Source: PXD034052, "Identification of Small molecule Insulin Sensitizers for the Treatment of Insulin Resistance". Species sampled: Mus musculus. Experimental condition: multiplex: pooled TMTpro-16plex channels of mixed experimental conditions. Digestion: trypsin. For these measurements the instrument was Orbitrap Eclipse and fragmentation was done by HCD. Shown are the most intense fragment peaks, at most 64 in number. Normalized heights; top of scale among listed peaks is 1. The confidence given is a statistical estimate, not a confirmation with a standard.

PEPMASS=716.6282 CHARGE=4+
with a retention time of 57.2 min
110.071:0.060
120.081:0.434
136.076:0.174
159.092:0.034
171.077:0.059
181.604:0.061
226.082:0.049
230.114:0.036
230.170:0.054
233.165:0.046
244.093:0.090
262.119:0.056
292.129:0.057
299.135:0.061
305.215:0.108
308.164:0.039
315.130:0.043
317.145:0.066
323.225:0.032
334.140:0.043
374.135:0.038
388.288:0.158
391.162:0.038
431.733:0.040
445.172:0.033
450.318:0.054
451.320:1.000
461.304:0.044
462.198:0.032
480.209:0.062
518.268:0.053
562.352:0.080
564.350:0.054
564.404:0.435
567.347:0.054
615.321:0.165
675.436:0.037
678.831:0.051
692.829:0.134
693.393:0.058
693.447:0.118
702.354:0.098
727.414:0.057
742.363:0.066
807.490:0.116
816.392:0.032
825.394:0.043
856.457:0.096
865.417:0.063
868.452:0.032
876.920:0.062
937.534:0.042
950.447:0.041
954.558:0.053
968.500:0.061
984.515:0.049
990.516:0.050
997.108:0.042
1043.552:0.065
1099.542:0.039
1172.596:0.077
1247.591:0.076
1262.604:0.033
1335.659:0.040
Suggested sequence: STQYMK[+304.2071]EYQDAFLFNELK[+304.2071]
Confidence: very strong
Modifications: a TMTpro tag on K6 and a TMTpro tag on K18; Matched intensity: 66%; Cleavages seen: 11 of 17; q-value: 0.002; Source protein: RuvB-like 2 (Ruvbl2, Q9WTM5); Position in protein: 439-456; Organism: Mus musculus; Measured neutral mass: 2862.484 Da
Labelled peaks: {"immonium F": 120.081, "immonium Y": 136.076, "b2-H2O": 171.077, "TQ internal": 230.114, "QD internal": 244.093, "FN internal": 262.119, "QY internal": 292.129, "b3-H2O": 299.135, "tag ion": 305.215, "QDA internal": 315.130, "b3": 317.145, "DAF internal": 334.140, "FNE internal": 391.162, "y1": 451.320, "b4-H2O": 462.198, "b4": 480.209, "K[+304.2071]E internal": 562.352, "MK[+304.2071] internal": 564.350, "y2": 564.404, "y3-H2O": 675.436, "MK[+304.2071]E internal": 693.393, "y3": 693.447, "YMK[+304.2071] internal": 727.414, "y4": 807.490, "b11-H2O²⁺": 816.392, "b11²⁺": 825.394, "YMK[+304.2071]E internal": 856.457, "y5-NH3": 937.534, "y5": 954.558, "b6": 1043.552, "b7": 1172.596, "b8": 1335.659}